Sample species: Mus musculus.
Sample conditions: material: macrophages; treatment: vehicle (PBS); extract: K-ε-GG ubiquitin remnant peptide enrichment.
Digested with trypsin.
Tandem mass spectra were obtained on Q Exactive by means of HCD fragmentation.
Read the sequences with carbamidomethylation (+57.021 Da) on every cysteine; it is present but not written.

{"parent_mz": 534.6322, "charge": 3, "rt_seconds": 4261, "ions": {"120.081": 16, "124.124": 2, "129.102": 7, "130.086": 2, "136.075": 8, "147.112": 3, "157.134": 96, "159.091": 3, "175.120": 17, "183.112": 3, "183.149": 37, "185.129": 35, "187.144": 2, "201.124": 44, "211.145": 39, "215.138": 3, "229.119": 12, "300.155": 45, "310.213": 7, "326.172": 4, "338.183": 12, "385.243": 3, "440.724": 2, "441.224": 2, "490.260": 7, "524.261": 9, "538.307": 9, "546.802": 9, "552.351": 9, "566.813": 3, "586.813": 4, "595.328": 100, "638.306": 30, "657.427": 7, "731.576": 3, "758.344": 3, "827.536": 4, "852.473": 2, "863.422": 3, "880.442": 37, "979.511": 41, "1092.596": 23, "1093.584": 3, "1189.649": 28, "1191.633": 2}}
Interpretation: ALDIPLVK[+114.0429]NWYR
Posterior probability: 0.99
PTMs: a diglycine remnant of ubiquitin on K8
Molecular formula: C75H116N20O19
Theoretical neutral mass: 1600.8726 Da
Mass error: +1.4 ppm
Share of listed intensity explained: 90%
Backbone bonds with an ion: 10 of 11
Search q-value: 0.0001
Protein's organism: Mus musculus
Observed mass: 1600.875 Da
Peak identities: 136.075 = imm(Y), 157.134 = a2, 159.091 = imm(W), 175.120 = y1, 183.149 = int(IP-CO), 185.129 = b2, 201.124 = int(LD-CO), 211.145 = int(IP), 229.119 = int(LD), 300.155 = b3, 310.213 = int(PLV), 326.172 = int(DIP), 338.183 = y2, 440.724 = y5 2+, 441.224 = y5 2+ isotope, 490.260 = y6 2+, 524.261 = y3, 546.802 = y7 2+, 552.351 = int(PLVK[+114.0429]), 586.813 = y8-NH3 2+, 595.328 = y8 2+, 638.306 = y4, 852.473 = int(PLVK[+114.0429]NW), 863.422 = y5-NH3, 880.442 = y5, 979.511 = y6, 1092.596 = y7, 1189.649 = y8